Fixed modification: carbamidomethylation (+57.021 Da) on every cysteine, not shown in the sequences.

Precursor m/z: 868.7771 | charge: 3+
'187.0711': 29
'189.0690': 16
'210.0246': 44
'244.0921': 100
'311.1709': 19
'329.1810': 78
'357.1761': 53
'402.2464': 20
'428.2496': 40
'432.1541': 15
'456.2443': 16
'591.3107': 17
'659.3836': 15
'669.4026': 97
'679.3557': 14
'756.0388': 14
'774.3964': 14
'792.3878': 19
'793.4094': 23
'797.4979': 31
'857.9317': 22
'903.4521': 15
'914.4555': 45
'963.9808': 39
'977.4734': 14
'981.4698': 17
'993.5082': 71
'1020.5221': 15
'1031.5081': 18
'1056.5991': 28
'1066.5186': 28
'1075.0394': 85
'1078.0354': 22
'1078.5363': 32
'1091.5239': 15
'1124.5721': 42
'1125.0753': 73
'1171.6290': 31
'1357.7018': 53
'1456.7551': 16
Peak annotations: y4 = 402.25; y7 = 669.40; y8 = 797.50; y10 = 1056.60; y11 = 1171.63; y12 = 1357.70; y12++ = 679.36; y14++ = 793.41; y15++ = 857.93; y18++ = 993.51; y19++ = 1075.04; y20++ = 1124.57; b2 = 187.07; b3 = 244.09; b4 = 357.18; b5 = 456.24; y19-NH3++ = 1066.52; a4 = 329.18; a5 = 428.25; y20++ 13C = 1125.08
Top candidate: GEGIVYGTLEEVWDCVKPAVGGLR
Confidence: confident
Not ruled out: n/a
Mods: only the fixed ones
Precursor error: +1.6 ppm
Intensity explained: 69%
Organism: Homo sapiens
Precursor neutral mass: 2603.309 Da

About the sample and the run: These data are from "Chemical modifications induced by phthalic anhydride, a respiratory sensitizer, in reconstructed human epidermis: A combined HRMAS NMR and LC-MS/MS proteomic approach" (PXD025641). Organism(s): Homo sapiens. Sample conditions: material: reconstructed human epidermis. enzyme=trypsin. The instrument was Q Exactive HF.